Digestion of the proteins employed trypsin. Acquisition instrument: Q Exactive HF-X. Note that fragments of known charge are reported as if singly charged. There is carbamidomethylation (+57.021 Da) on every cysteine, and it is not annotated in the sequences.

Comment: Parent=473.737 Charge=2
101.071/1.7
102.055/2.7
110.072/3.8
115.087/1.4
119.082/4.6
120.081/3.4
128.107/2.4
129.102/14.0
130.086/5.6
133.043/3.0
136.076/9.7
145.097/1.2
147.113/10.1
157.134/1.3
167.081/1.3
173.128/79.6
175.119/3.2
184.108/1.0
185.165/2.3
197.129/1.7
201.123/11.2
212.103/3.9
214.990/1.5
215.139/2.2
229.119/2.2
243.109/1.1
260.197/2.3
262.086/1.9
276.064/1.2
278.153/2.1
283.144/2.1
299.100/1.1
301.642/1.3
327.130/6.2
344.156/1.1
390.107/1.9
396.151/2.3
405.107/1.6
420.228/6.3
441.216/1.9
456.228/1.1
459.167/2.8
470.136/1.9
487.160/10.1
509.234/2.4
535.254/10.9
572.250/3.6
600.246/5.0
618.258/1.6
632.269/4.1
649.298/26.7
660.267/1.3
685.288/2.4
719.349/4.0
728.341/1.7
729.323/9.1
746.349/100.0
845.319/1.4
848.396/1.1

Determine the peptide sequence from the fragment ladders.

Precursor (2+) at m/z 473.737: neutral mass 945.459 Da.

y series, C-terminal end first, starting from the mass of water plus a proton (19.018):
y1 147.113: +128.095 = K
y2 260.197: +113.084 = L/I
y3 420.228: +160.031 = C(+57.02)
y4 535.254: +115.026 = D
y5 649.298: +114.044 = N
y6 746.349: +97.051 = P
MH+ - last y ion: 200.12 = a mass that would fit L/I + S, or T + V

So far the sequence reads {200.12}PNDCLK, with masses in place of the unread parts. Leu and Ile weigh the same, so both are written L.

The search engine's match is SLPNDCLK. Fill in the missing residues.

- SL: calculated 200.116, observed 200.12
Whole peptide: calculated 945.459 Da, measured 945.459.

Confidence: almost certain
Ions assigned:
129.102  y1-H2O
130.086  y1-NH3
133.043  C(cam) immonium
147.113  y1
173.128  a2
184.108  PN-CO internal
201.123  b2
212.103  PN internal
260.197  y2
276.064  DC internal
327.130  PND internal
390.107  NDC internal
420.228  y3
487.160  PNDC internal
509.234  b5-H2O
535.254  y4
600.246  PNDCL internal
632.269  y5-NH3
649.298  y5
728.341  y6-H2O
729.323  y6-NH3
746.349  y6